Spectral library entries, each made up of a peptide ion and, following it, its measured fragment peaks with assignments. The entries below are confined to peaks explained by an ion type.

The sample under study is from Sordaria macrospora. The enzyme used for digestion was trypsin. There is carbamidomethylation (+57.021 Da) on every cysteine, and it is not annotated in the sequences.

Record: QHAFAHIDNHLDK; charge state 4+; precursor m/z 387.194
BEGIN PEAKS
[249.098] 100 = b2-NH3+
[129.102] 96 = y1-H2O+
[120.081] 90 = imm(F)
[147.113] 80 = y1+
[130.086] 70 = y1-NH3+
[262.140] 66 = y2+
[537.255] 50 = b5-H2O+
[320.135] 49 = b3-NH3+
[467.203] 48 = b4-NH3+
[741.353] 44 = y6+
[248.114] 41 = b2-H2O+
[466.220] 38 = b4-H2O+
[375.222] 35 = y3+
[480.220] 32 = int(HIDN)
[209.102] 29 = int(HA)
[223.155] 29 = int(HI-CO)
[674.318] 26 = b6-H2O+
[251.150] 26 = int(HI)
[854.428] 22 = y7+
[538.244] 22 = b5-NH3+
[367.135] 21 = int(DNH)
[675.297] 20 = b6-NH3+
[319.149] 19 = b3-H2O+
[724.324] 19 = y6-NH3+
[437.216] 13 = int(AHID)
[626.324] 12 = y5+
[508.740] 12 = b9-H2O++
[366.176] 11 = int(HID)
[356.172] 11 = int(HAF)
[1017.442] 10 = b9-NH3+
[723.335] 9 = y6-H2O+
[313.667] 9 = y5++
[181.109] 9 = int(HA-CO)
[244.129] 8 = y2-H2O+
END PEAKS
Assignment confidence: almost certain

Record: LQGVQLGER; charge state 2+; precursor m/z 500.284
BEGIN PEAKS
[758.415] 100 = y7+
[86.097] 83 = imm(L/I)
[242.149] 27 = b2+
[602.325] 26 = y5+
[225.123] 16 = b2-NH3+
[361.184] 16 = y3+
[474.266] 14 = y4+
[434.735] 11 = y8-H2O++
[175.119] 11 = y1+
[299.171] 11 = b3+
[869.448] 11 = y8-NH3+
[701.392] 7 = y6+
[886.476] 6 = y8+
[585.298] 6 = y5-NH3+
[285.156] 6 = int(QGV)
[101.071] 4 = imm(Q)
[84.045] 4 = imm(E-H2O)
[584.314] 3 = y5-H2O+
[370.244] 3 = a4+
[186.087] 3 = int(QG)
[457.242] 2 = y4-NH3+
[143.118] 2 = int(LG-CO)
[741.391] 2 = y7-NH3+
[228.134] 2 = int(VQ)
[282.146] 2 = b3-NH3+
[102.055] 2 = imm(E)
[171.113] 2 = int(LG)
[344.157] 1 = y3-NH3+
[398.241] 1 = b4+
END PEAKS
Assignment confidence: almost certain

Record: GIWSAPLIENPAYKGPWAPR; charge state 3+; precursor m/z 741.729
BEGIN PEAKS
[1142.610] 100 = y10+
[683.365] 65 = y6+
[1708.916] 42 = y15+
[1385.704] 37 = y12+
[1256.657] 37 = y11+
[211.144] 33 = int(PL)
[183.149] 24 = int(PL-CO)
[497.250] 23 = b5-H2O+
[811.456] 22 = y7+
[974.534] 17 = y8+
[567.311] 14 = int(PLIEN)
[324.228] 14 = int(PLI)
[272.172] 12 = y2+
[453.270] 12 = int(PLIE)
[626.340] 12 = y5+
[426.214] 10 = b4-H2O+
[256.108] 10 = int(WS-H2O)
[171.113] 10 = b2+
[274.119] 7 = int(WS)
[357.187] 7 = b3+
[1045.545] 6 = y9+
[1498.777] 6 = y13+
[1368.678] 5 = y12-NH3+
[444.224] 5 = b4+
[469.257] 5 = int(KGPW)
[343.207] 4 = y3+
[515.263] 4 = b5+
[282.180] 4 = int(APL)
[452.232] 4 = int(PWAP)
[169.098] 3 = int(AP)
[243.135] 2 = int(IE)
[369.211] 2 = int(SAPL)
[846.450] 2 = y15-NH3++
[175.119] 2 = y1+
[628.825] 2 = y11++
END PEAKS
Assignment confidence: almost certain

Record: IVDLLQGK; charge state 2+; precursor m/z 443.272
BEGIN PEAKS
[86.096] 100 = imm(L/I)
[185.164] 69 = a2+
[673.385] 44 = y6+
[72.081] 17 = imm(V)
[213.159] 14 = b2+
[332.191] 12 = y3+
[772.456] 12 = y7+
[229.118] 10 = int(DL)
[315.165] 10 = y3-NH3+
[445.274] 10 = y4+
[558.359] 9 = y5+
[328.185] 8 = b3+
[204.133] 8 = y2+
[314.180] 7 = y3-H2O+
[342.201] 7 = int(DLL)
[199.180] 5 = int(LL-CO)
[242.149] 5 = int(LQ)
[101.071] 3 = imm(Q)
[201.124] 3 = int(DL-CO)
[129.102] 3 = y1-H2O+
[227.175] 3 = int(LL)
[84.081] 2 = imm(K-NH3)
[441.268] 1 = b4+
[655.371] 1 = y6-H2O+
[470.257] 1 = int(DLLQ)
[147.112] 1 = y1+
END PEAKS
Assignment confidence: almost certain

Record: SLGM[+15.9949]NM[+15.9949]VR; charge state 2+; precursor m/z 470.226
BEGIN PEAKS
[173.128] 100 = a2+
[675.324] 36 = y6-CH4SO+
[86.097] 26 = imm(L/I)
[739.323] 25 = y6+
[535.266] 17 = y4+
[201.124] 17 = b2+
[104.053] 17 = imm(M)
[175.119] 14 = y1+
[338.165] 8 = y6-CH4SO++
[258.145] 5 = b3+
[87.056] 4 = imm(N)
[274.186] 4 = y2+
[618.299] 4 = y5-CH4SO+
[426.707] 3 = y7++
[370.164] 3 = y6++
[341.652] 2 = y5++
END PEAKS
Assignment confidence: almost certain

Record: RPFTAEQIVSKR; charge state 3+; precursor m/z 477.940
BEGIN PEAKS
[489.313] 100 = y4+
[830.414] 66 = b7+
[702.356] 66 = b6+
[573.315] 46 = b5+
[602.397] 45 = y5+
[390.246] 44 = y3+
[1431.807] 30 = parent+
[175.119] 24 = y1+
[730.456] 18 = y6+
[502.279] 16 = b4+
[102.055] 14 = imm(E)
[545.317] 12 = a5+
[713.428] 12 = y6-NH3+
[943.502] 11 = b8+
[357.217] 10 = y6-NH3++
[484.265] 8 = b4-H2O+
[674.363] 8 = a6+
[472.270] 7 = parent-NH3+++
[915.504] 7 = a8+
[401.228] 7 = b3+
[415.711] 7 = b7++
[356.727] 7 = y6-H2O++
[802.417] 5 = a7+
[254.161] 5 = b2+
[278.156] 4 = b5-H2O++
[201.087] 4 = int(AE)
[303.214] 4 = y2+
[859.491] 4 = y7+
[301.702] 4 = y5++
[240.097] 4 = int(EQ-H2O)
[373.220] 4 = y3-NH3+
[120.081] 4 = imm(F)
[565.306] 4 = b10++
[258.109] 3 = int(EQ)
[841.488] 3 = y7-H2O+
[216.134] 3 = int(SK)
END PEAKS
Assignment confidence: almost certain